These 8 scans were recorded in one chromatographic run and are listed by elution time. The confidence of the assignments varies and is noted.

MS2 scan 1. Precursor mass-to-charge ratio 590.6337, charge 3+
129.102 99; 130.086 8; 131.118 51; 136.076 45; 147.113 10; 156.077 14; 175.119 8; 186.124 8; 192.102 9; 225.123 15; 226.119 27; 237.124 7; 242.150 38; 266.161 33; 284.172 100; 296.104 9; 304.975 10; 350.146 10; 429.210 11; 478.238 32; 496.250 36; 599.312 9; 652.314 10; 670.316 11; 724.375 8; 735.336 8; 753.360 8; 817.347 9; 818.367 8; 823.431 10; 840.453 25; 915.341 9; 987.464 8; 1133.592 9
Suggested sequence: IQANKDLGIM(+15.99)SSPN(+0.98)HK
ID confidence: 99%
Identified fragments: 129.102 [y1-H2O] | 130.086 [y1-NH3] | 147.113 [y1] | 225.123 [b2-NH3] | 242.150 [b2] | 266.161 [y2-H2O] | 284.172 [y2] | 350.146 [PN(+0.98)H internal] | 429.210 [ANKD internal] | 478.238 [y4-H2O] | 496.250 [y4] | 670.316 [y6] | 817.347 [y7] | 823.431 [b8-NH3] | 840.453 [b8] | 987.464 [y9]

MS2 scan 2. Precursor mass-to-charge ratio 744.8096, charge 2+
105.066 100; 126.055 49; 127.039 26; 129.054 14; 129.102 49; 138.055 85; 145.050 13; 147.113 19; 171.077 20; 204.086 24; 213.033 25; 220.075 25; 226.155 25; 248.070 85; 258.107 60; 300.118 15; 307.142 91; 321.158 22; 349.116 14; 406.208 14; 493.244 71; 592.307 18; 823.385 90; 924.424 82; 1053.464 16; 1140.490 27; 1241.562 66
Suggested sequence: SC(+57.02)TSETGC(+71.04)VSVC(+57.02)K
ID confidence: 75%
Identified fragments: 129.102 [y1-H2O] | 147.113 [y1] | 220.075 [a2] | 248.070 [b2] | 307.142 [y2] | 349.116 [b3] | 406.208 [y3] | 493.244 [y4] | 592.307 [y5] | 823.385 [y7] | 924.424 [y8] | 1053.464 [y9] | 1140.490 [y10] | 1241.562 [y11]

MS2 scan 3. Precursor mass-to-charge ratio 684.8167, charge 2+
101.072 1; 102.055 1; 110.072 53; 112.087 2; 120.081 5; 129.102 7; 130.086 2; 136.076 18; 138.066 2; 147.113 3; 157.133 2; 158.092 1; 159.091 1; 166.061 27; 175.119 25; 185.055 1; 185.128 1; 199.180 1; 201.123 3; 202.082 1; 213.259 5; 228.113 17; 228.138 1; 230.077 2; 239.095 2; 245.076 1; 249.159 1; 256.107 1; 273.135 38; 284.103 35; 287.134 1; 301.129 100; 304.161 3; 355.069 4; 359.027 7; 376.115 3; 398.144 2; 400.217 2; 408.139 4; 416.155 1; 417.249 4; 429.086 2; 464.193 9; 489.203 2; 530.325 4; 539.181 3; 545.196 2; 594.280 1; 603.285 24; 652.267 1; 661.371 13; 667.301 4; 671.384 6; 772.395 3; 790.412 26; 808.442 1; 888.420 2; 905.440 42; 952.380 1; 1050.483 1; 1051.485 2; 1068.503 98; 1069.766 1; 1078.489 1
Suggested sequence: YHYDEMLLER
ID confidence: 75%
Identified fragments: 102.055 [imm. E] | 110.072 [imm. H] | 112.087 [imm. R-NH3] | 136.076 [imm. Y] | 158.092 [y1-NH3] | 175.119 [y1] | 245.076 [DE internal] | 273.135 [a2] | 287.134 [y2-NH3] | 301.129 [b2] | 304.161 [y2] | 376.115 [DEM internal] | 400.217 [y3-NH3] | 408.139 [YDE internal] | 416.155 [HYD internal] | 417.249 [y3] | 464.193 [b3] | 489.203 [DEML internal] | 530.325 [y4] | 539.181 [YDEM internal] | 545.196 [HYDE internal] | 594.280 [y9-H2O²⁺] | 603.285 [y9²⁺] | 661.371 [y5] | 772.395 [y6-H2O] | 790.412 [y6] | 888.420 [y7-NH3] | 905.440 [y7] | 952.380 [b7] | 1050.483 [y8-H2O] | 1051.485 [y8-NH3] | 1068.503 [y8]

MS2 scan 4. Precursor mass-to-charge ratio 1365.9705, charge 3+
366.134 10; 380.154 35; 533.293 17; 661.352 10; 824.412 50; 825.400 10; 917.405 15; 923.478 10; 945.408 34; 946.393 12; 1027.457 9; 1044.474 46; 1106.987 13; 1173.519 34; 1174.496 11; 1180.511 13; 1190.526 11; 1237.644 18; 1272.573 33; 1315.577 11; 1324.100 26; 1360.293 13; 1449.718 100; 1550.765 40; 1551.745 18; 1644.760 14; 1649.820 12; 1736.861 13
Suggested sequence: TFSGDSNVHVEVKQ(+0.98)DGGGEHMFSVTPDNSLVYQSADLK
ID confidence: 75%
Identified fragments: 533.293 [y5] | 661.352 [y6] | 824.412 [y7] | 917.405 [a9] | 923.478 [y8] | 945.408 [b9] | 1027.457 [b10-NH3] | 1044.474 [b10] | 1106.987 [b21²⁺] | 1173.519 [b11] | 1180.511 [b22²⁺] | 1237.644 [y11] | 1272.573 [b12] | 1315.577 [b25-NH3²⁺] | 1324.100 [b25²⁺] | 1360.293 [prec-NH3³⁺] | 1449.718 [y13] | 1550.765 [y14] | 1644.760 [b15] | 1649.820 [y15] | 1736.861 [y16]

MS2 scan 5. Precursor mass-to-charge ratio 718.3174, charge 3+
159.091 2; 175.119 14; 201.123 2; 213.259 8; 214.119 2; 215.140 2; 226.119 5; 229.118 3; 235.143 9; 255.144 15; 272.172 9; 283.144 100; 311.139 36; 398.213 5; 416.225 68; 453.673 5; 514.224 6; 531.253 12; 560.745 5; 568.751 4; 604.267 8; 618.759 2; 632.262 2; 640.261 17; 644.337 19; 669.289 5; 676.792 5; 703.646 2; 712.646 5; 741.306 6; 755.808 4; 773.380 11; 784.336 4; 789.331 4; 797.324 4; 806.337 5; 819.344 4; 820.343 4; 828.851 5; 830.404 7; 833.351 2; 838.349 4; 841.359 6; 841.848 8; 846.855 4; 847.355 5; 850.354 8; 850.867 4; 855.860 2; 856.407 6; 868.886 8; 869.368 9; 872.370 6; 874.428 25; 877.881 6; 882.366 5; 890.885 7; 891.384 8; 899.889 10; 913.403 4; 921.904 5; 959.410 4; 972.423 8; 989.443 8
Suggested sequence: FYVNSEATLTDTELDGSPR with a calcium ion in place of two protons (+37.947 Da); the site is not settled
ID confidence: 90%
Identified fragments: 175.119 [y1] | 201.123 [LD-CO internal] | 214.119 [VN internal] | 215.140 [TL internal] | 229.118 [LD internal] | 255.144 [y2-NH3] | 272.172 [y2] | 283.144 [a2] | 311.139 [b2] | 398.213 [y4-H2O] | 416.225 [y4] | 514.224 [y5-NH3] | 531.253 [y5] | 644.337 [y6] | 669.289 [y18³⁺] | 712.646 [prec-NH3³⁺] | 773.380 [y7] | 806.337 [y15-H2O²⁺] | 872.370 [y16²⁺] | 874.428 [y8] | 921.904 [y17²⁺] | 972.423 [y9-NH3]

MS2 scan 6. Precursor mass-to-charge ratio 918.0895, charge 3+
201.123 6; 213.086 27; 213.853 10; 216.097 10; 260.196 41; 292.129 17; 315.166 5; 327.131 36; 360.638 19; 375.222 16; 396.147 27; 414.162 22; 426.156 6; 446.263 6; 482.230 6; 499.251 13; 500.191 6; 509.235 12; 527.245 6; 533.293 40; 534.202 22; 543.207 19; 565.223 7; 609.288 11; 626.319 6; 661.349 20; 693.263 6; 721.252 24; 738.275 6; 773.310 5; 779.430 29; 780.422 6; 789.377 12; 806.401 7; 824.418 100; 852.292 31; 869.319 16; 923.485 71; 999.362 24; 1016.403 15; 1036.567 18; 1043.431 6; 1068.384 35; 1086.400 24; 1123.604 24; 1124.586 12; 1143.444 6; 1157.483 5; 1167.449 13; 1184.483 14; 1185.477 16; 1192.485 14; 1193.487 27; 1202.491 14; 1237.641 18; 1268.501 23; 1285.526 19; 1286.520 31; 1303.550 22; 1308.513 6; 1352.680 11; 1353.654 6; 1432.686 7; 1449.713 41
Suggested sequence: QDGGGEH(+57.02)MFSVTPDNSLVYQSADLK
ID confidence: 65%
Not ruled out: QDGGGE(+57.02)HMFSVTPDNSLVYQSADLK [5%]
The peaks do not settle the modification site.
Identified fragments (top candidate): 201.123 [VT internal] | 213.086 [PD internal] | 216.097 [a2] | 260.196 [y2] | 292.129 [YQ internal] | 315.166 [NSL internal] | 327.131 [PDN internal] | 360.638 [b7-H2O²⁺] | 375.222 [y3] | 414.162 [PDNS internal] | 426.156 [b8-H2O²⁺] | 446.263 [y4] | 500.191 [b9-NH3²⁺] | 527.245 [PDNSL internal] | 533.293 [y5] | 543.207 [b10-H2O²⁺] | 661.349 [y6] | 721.252 [b7-NH3] | 738.275 [b7] | 806.401 [y7-H2O] | 824.418 [y7] | 852.292 [b8-NH3] | 869.319 [b8] | 923.485 [y8] | 999.362 [b9-NH3] | 1016.403 [b9] | 1036.567 [y9] | 1086.400 [b10-NH3] | 1123.604 [y10] | 1184.483 [b11-H2O] | 1185.477 [b11-NH3] | 1202.491 [b11] | 1237.641 [y11] | 1285.526 [b12-H2O] | 1286.520 [b12-NH3] | 1303.550 [b12] | 1352.680 [y12] | 1432.686 [y13-NH3] | 1449.713 [y13]

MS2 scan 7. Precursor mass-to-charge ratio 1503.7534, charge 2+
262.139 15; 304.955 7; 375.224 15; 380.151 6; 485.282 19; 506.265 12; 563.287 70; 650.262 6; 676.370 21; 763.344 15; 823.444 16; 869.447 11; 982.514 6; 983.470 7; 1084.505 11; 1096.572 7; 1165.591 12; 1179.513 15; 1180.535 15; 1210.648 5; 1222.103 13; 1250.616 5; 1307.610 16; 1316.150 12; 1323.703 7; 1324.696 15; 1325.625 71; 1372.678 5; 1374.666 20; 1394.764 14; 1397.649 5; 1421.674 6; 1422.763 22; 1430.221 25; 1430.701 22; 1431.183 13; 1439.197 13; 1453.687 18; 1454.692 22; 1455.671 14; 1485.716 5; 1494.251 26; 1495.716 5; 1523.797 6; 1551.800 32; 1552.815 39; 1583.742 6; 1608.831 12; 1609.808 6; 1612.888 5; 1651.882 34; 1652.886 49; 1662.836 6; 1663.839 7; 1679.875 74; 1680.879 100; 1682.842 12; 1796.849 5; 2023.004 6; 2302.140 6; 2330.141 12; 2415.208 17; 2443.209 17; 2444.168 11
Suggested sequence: KEARPGTELNLN(+0.98)VEGAPGSTC(+57.02)FIGMLDK at M+1
ID confidence: 65%
Not ruled out: KEARPGTELN(+0.98)LNVEGAPGSTC(+57.02)FIGMLDK at M+1 [25%]
Identified fragments (top candidate): 262.139 [y2] | 375.224 [y3] | 485.282 [b4] | 506.265 [y4] | 563.287 [y5] | 650.262 [PGSTC(+57.02)F internal] | 676.370 [y6] | 823.444 [y7] | 869.447 [b8] | 982.514 [b9] | 983.470 [y8] | 1084.505 [y9] | 1096.572 [b10] | 1222.103 [b23²⁺] | 1250.616 [b24²⁺] | 1307.610 [y12-H2O] | 1316.150 [b25²⁺] | 1324.696 [b12] | 1325.625 [y12] | 1372.678 [b26²⁺] | 1374.666 [y26²⁺] | 1421.674 [b27-NH3²⁺] | 1430.701 [y27-NH3²⁺] | 1439.197 [y27²⁺] | 1453.687 [y14] | 1454.692 [y14+i] | 1494.251 [prec-H2O²⁺] | 1552.815 [b14] | 1609.808 [b15] | 1662.836 [b16-H2O] | 1663.839 [b16-NH3] | 1680.879 [b16] | 1796.849 [y17] | 2023.004 [b20] | 2330.141 [b22] | 2415.208 [a23] | 2443.209 [b23]

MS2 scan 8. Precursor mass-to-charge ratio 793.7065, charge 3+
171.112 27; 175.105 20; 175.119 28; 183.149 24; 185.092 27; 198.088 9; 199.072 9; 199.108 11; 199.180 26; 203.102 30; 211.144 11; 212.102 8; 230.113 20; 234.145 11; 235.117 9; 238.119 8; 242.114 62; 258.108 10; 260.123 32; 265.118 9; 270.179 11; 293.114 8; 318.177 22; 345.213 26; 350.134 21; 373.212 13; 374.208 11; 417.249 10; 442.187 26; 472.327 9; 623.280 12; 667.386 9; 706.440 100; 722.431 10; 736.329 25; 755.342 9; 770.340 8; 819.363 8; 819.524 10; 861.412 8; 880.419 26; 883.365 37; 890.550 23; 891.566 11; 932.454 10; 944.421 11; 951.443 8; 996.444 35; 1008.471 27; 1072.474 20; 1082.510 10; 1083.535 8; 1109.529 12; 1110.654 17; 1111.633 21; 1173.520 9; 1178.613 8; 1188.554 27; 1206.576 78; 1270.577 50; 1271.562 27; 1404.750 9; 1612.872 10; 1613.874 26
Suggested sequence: LAMQEFM(+31.99)ILPTGASSFTEAM(+15.99)R
ID confidence: 20%
Not ruled out: LAM(+31.99)QEFMILPTGASSFTEAM(+15.99)R [15%]
The peaks do not settle the modification site.
Identified fragments (top candidate): 175.119 [y1] | 212.102 [TGA-H2O internal] | 230.113 [TGA internal] | 623.280 [y5] | 770.340 [y6] | 880.419 [y8-CH4SO] | 883.365 [b7] | 944.421 [y8] | 996.444 [b8] | 1008.471 [y10-CH4SO] | 1072.474 [y10] | 1109.529 [b9] | 1173.520 [y11] | 1206.576 [b10] | 1270.577 [y12]

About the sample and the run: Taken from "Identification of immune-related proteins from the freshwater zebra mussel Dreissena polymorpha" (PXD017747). Sample origin: Dreissena polymorpha. Digestion was done with trypsin. Mass spectrometer used: Q Exactive HF.